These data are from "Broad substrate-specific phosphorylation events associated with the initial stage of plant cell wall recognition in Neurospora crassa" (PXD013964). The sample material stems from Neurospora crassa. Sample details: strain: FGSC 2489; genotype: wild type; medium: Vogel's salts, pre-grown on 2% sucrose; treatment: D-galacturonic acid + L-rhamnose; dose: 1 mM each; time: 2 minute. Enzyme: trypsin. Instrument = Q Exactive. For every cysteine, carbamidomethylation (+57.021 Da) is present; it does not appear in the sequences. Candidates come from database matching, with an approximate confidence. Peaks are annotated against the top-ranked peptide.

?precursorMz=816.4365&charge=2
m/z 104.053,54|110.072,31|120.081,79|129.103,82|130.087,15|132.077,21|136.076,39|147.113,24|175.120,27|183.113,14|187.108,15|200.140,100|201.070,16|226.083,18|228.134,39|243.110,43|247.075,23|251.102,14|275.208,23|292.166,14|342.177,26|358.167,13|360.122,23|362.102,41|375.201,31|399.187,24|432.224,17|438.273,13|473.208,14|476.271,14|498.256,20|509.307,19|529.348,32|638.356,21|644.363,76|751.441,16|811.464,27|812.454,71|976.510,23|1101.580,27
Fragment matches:
147.11: y1+ +K
476.27: y4+ +TEV
644.36: y6+ +PA
812.45: y8+ +PA
1101.58: y11+ +STT
228.13: b2+ +NL
375.20: b3+ +F
432.22: b4+ +G
129.10: y1-H2O+
130.09: y1-NH3+
200.14: a2+
399.19: int PATE
498.26: int PATEV
120.08: imm(F)
Plausible peptides:
1. NLFGVSTTPAPATEVK | 99%
Mods: none
Molecular formula: C73H118N18O24
Calculated mass: 1630.8566 Da
Precursor error: +1.1 ppm
Matched intensity: 50%
Backbone bonds with an ion: 8 of 15
From protein: RanBD1 domain-containing protein (NCU06644, Q1K6W4)
Organism: Neurospora crassa
Precursor neutral mass: 1630.858 Da